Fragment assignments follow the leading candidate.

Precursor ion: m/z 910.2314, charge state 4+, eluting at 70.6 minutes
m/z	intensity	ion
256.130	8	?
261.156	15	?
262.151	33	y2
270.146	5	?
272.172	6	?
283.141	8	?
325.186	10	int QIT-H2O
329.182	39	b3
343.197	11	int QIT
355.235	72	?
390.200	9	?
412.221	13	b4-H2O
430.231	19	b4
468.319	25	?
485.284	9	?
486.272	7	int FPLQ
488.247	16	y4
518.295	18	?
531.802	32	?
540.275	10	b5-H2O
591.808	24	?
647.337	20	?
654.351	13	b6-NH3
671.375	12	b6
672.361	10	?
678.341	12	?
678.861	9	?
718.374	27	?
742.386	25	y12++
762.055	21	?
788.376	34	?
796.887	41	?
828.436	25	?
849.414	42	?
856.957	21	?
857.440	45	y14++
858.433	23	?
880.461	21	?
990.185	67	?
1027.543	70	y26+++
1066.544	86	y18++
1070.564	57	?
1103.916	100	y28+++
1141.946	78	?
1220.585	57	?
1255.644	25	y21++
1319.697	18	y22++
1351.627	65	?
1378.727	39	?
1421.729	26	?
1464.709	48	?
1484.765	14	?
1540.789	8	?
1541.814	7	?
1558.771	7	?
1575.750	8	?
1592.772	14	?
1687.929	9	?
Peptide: SQITQLESLKQLHGFTITEQPFPLQREPESR
Certainty: fairly high
Alternative assignments: none found
Elemental formula: C161H257N45O51; Calculated mass: 3636.8900 Da; Share of listed intensity explained: 35%; Species: Mus musculus; Residues the ladder does not order: S1-I3, E7-L9, Q11-H13, G14-I17, T18-E19, Q20-E27, P28-E29, S30-R31
Probably co-isolated: LIQLMEEIMAEKENK, 2+, precursor 909.97. Ions: y2 261.16, b3 355.24, y3 390.20, b4 468.32, y4 518.30, y5 647.34, y6 718.37, y7 849.41, y10 1220.59, y11 1351.63, y12 1464.71, y13 1592.77

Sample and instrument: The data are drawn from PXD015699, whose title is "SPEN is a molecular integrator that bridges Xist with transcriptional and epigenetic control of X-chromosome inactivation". Source species: Mus musculus. Experimental condition: material: nuclear extract; extract: GFP-trap immunoprecipitate. Enzymatic digestion was performed using trypsin. Instrument = Q Exactive HF-X; fragmentation = HCD.